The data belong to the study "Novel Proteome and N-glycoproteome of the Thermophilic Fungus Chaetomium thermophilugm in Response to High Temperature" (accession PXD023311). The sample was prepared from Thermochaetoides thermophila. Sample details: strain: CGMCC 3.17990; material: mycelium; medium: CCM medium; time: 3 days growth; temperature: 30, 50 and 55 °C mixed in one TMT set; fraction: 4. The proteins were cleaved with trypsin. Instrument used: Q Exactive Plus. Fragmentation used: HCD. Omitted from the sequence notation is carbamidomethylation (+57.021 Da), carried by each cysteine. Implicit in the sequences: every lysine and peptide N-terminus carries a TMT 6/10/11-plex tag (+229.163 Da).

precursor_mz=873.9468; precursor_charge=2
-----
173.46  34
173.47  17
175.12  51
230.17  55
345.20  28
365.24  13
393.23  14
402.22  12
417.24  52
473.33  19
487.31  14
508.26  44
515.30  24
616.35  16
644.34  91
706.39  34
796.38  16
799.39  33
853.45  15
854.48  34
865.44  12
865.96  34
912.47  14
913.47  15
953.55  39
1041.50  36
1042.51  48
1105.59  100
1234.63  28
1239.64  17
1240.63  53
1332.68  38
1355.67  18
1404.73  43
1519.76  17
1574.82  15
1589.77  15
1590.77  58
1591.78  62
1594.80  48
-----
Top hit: YDYGALEPYISAR
Estimated probability: 0.99
Calculated mass: 1745.8827 Da
Error: -2.1 ppm
Intensity explained: 22%
Cleavages seen: 5 of 12
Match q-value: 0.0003
Protein's organism: Chaetomium thermophilum
Neutral mass: 1745.879 Da
Fragment annotation:
175.12 y1+
230.17 cleaved tag
365.24 a1+
393.23 b1+
508.26 b2+
706.39 y6+
912.47 b6+
913.47 b6+ M+1
1041.50 b7+
1239.64 y11+